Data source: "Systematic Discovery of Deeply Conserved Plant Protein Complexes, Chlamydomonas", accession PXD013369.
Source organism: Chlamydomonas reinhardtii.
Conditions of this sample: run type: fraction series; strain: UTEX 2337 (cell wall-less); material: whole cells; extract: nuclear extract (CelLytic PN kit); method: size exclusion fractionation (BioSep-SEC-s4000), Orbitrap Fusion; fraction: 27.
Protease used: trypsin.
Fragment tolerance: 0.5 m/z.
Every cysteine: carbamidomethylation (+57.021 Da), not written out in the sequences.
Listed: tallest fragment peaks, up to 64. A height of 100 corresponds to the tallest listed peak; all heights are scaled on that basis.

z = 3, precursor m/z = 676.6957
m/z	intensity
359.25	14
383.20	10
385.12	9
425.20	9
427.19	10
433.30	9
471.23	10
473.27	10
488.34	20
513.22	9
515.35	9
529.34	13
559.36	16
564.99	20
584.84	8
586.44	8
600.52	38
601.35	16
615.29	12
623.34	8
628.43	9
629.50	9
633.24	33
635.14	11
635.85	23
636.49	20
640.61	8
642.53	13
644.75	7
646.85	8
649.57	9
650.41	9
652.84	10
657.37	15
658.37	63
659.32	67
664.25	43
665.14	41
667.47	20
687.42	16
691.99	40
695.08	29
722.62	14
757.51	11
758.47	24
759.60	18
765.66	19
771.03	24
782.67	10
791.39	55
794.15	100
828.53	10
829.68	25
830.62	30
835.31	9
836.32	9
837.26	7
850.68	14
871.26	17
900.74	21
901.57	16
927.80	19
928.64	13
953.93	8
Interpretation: TAALSALEASAAAAAAQAEALR
Certainty: 0.99
Chemical formula: C85H146N26O31 | Precursor mass error: +0.3 ppm | Backbone bonds with an ion: 12 of 21 | Protein: Uncharacterized protein (CHLRE_06g255100v5, A0A2K3DMB8) | Neutral mass: 2027.065 Da
Assigned peaks: y_3 = 359.25 | y_4 = 488.34 | b_6 = 515.35 | y_5 = 559.36 | b_13++ = 564.99 | b_14++ = 600.52 | b_7 = 628.43 | y_6 = 687.42 | b_8 or y_16++ = 757.51 | y_7 = 758.47 | b_18++ = 771.03 | b_9 = 828.53 | y_8 = 829.68 | b_20++ = 871.26 | y_9 = 900.74 | b_21++ = 927.80